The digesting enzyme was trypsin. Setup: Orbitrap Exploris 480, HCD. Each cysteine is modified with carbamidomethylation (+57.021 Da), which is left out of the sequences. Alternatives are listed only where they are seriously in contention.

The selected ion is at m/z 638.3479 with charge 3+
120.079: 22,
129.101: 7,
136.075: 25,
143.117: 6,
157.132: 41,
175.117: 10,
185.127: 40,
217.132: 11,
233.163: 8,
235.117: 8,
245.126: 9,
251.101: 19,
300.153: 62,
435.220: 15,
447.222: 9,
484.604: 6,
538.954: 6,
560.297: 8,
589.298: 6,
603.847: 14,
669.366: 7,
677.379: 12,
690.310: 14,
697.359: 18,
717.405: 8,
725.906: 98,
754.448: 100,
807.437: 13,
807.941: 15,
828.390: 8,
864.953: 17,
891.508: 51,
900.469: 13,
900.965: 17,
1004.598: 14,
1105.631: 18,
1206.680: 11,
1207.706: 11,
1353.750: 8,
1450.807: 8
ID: IADYPFTTLHPNLGVVR [0.99]
Mods: none
Molecular formula: C89H137N23O24
Calculated mass: 1912.0207 Da
Backbone bonds with an ion: 11 of 16
Fragment ions:
| m/z | ion |
|---|---|
| 754.448 | y7 |
| 725.906 | y13(2+) |
| 300.153 | b3 |
| 891.508 | y8 |
| 157.132 | a2 |
| 185.127 | b2 |
| 136.075 | imm(Y) |
| 120.079 | imm(F) |
| 697.359 | int. PFTTLH |
| 1105.631 | y10 |
| 864.953 | y15(2+) |
| 900.965 | y16(2+) 13C |
| 807.941 | y14(2+) 13C |
| 603.847 | y11(2+) |
| 1004.598 | y9 |
| 900.469 | y16(2+) |
| 807.437 | y14(2+) |
| 677.379 | y12(2+) |
| 217.132 | int. PF-CO |
| 1206.680 | y11 |
| 175.117 | y1 |
| 245.126 | int. PF |
| 447.222 | int. PFTT |
| 1353.750 | y12 |
| 235.117 | int. HP |
| 1450.807 | y13 |